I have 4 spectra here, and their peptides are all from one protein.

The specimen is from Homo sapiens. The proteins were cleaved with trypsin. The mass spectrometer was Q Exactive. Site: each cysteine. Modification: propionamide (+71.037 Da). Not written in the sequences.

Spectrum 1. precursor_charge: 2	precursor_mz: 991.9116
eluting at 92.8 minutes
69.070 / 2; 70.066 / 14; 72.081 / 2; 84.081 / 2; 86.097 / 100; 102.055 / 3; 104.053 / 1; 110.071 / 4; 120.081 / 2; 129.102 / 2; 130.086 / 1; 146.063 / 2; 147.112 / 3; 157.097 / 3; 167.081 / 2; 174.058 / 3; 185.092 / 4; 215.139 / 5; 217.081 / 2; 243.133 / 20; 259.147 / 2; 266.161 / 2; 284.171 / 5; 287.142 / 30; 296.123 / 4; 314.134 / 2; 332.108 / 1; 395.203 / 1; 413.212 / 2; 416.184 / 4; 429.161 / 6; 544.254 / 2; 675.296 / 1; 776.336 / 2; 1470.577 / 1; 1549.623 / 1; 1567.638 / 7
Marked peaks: immonium P 70.066; immonium K-17 84.081; immonium L/I 86.097; immonium E 102.055; immonium M 104.053; immonium H 110.071; immonium F 120.081; y1-18 129.102; y1-17 130.086; a1 146.063; y1 147.112; PS-28 internal 157.097; PS-18 internal 167.081; b1 174.058; PS internal 185.092; IE-28 internal 215.139; SE internal 217.081; IE internal 243.133; a2 259.147; y2-18 266.161; y2 284.171; b2 287.142; EPS-18 internal 296.123; EPS internal 314.134; SED internal 332.108; y3-18 395.203; y3 413.212; b3 416.184; PSED internal 429.161; y4 544.254; y5 675.296; y6 776.336; y12 1470.577; y13-18 1549.623; y13 1567.638
First choice: (ac)-MIEPSEDSFETMMEHK (confidence 99%)

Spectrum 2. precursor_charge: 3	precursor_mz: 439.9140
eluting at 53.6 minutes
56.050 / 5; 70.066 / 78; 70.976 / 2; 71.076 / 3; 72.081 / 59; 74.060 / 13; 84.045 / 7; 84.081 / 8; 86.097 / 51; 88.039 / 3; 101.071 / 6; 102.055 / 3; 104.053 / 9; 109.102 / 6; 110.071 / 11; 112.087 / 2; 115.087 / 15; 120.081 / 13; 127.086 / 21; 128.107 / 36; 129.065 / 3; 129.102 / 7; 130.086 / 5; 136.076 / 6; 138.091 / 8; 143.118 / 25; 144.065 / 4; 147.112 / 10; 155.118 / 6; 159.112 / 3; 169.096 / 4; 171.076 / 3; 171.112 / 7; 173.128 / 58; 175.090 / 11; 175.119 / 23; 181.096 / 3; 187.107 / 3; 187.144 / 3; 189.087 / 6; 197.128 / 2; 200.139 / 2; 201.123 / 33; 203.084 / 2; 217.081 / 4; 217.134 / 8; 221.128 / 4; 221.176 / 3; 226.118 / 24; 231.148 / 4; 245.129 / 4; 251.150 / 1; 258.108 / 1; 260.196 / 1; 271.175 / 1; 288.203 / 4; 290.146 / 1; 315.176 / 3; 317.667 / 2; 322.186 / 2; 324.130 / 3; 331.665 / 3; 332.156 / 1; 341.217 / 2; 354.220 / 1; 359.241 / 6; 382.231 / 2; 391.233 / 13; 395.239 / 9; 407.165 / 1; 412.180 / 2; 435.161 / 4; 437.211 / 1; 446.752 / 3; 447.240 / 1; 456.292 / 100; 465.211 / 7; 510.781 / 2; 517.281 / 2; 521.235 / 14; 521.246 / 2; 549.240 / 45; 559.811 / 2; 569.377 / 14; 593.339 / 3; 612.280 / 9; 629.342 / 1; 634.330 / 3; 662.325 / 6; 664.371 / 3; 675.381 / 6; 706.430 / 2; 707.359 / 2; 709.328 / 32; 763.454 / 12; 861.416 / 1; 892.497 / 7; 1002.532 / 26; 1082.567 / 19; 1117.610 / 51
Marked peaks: immonium P 70.066; immonium V 72.081; immonium T 74.060; immonium E-18 84.045; immonium L/I 86.097; immonium Q 101.071; immonium E 102.055; immonium H 110.071; immonium R-17 112.087; PA internal 169.096; a2 173.128; y1 175.119; b2 201.123; PQ internal 226.118; HL internal 251.150; QE internal 258.108; y2-17 271.175; y2 288.203; EGH internal 324.130; y3 359.241; y7(2+) 382.231; PQEG internal 412.180; EGHL internal 437.211; y8(2+) 446.752; y4 456.292; y9(2+) 510.781; PQEGH internal 549.240; y5 569.377; PQEGHL internal 662.325; y6 706.430; y7 763.454; y8 892.497; y10 1117.610
First choice: VTPQEGHLPALR (confidence 99%)

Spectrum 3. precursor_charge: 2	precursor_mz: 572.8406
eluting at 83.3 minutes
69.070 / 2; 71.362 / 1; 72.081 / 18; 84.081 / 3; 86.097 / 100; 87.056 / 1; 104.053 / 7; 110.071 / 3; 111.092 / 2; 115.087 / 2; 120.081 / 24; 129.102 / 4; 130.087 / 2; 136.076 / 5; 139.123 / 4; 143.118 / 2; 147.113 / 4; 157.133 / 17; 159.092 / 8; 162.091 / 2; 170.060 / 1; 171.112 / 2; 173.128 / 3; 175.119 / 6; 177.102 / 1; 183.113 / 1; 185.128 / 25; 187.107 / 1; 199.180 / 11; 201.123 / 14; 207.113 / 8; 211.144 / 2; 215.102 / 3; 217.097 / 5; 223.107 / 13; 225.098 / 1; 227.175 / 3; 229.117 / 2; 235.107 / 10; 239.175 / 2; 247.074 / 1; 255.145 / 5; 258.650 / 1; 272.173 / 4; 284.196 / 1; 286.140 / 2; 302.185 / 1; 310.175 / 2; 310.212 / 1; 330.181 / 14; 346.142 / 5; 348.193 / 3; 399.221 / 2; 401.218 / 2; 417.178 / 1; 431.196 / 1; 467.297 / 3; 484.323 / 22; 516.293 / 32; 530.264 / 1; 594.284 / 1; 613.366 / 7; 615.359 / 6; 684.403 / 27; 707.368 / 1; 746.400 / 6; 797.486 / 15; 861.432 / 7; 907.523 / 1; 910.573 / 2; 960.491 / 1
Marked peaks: immonium V 72.081; immonium L/I 86.097; immonium F 120.081; IA-28 internal 157.133; SI-28 internal 173.128; y1 175.119; SI-18 internal 183.113; IA internal 185.128; II-28 internal 199.180; SI internal 201.123; a2 207.113; PL internal 211.144; b2-18 217.097; II internal 227.175; b2 235.107; PLV internal 310.212; b3-18 330.181; b3 348.193; y4-17 467.297; y4 484.323; y5 613.366; y6 684.403; y7 797.486; y8 910.573
First choice: FSIIAEPLVR (confidence 99%)

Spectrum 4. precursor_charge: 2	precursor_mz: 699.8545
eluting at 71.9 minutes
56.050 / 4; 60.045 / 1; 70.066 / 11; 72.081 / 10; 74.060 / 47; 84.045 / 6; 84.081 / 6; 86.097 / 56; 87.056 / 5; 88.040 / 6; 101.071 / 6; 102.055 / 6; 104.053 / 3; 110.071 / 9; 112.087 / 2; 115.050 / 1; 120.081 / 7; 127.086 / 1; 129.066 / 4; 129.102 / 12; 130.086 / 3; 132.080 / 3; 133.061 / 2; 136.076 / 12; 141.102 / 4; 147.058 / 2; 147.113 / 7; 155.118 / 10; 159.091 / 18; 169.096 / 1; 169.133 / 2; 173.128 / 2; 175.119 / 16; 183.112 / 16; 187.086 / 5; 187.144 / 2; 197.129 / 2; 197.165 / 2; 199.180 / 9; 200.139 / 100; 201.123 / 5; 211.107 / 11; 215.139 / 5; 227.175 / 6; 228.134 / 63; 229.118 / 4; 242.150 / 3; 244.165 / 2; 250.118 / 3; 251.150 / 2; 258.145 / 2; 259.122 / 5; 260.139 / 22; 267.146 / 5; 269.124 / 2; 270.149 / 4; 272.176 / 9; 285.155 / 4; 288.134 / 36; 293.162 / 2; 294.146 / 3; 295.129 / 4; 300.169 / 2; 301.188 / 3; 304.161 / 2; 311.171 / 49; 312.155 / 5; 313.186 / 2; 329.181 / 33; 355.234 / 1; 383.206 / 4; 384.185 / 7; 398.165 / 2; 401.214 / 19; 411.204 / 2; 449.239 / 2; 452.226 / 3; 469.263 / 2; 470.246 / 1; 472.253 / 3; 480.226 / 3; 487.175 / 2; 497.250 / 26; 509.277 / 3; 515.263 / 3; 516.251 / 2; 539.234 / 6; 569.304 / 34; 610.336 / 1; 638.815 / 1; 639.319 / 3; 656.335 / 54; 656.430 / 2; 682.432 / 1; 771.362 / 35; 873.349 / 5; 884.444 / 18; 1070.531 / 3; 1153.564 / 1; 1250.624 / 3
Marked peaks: immonium S 60.045; immonium P 70.066; immonium T 74.060; immonium E-18 84.045; immonium L/I 86.097; a1 87.056; immonium D 88.040; immonium E 102.055; immonium R-17 112.087; PA-28 internal 141.102; immonium W 159.091; PA internal 169.096; y1 175.119; LT-28 internal 187.144; LT-18 internal 197.129; a2 200.139; ID-28 internal 201.123; b2-17 211.107; LT internal 215.139; b2 228.134; ID internal 229.118; TW-28 internal 260.139; WI-28 internal 272.176; TW internal 288.134; WI internal 300.169; a3 301.188; y2 304.161; b3-18 311.171; b3-17 312.155; b3 329.181; y3-18 383.206; y3-17 384.185; y3 401.214; y4 472.253; b4-18 497.250; b4 515.263; y5 569.304; b5-18 610.336; y6 656.335; y7 771.362; y8 884.444; y9 1070.531; y10-18 1153.564
First choice: NLTWIDSPAPER (confidence 99%)

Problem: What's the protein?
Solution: Retrotransposon-like protein 1 (RTL1, A6NKG5).

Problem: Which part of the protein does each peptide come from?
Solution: MIEPSEDSFETMMEHK (1-16), NLTWIDSPAPER (378-389), FSIIAEPLVR (826-835), VTPQEGHLPALR (1204-1215).

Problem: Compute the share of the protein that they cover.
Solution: Of 1358 residues, they cover 50 (4%).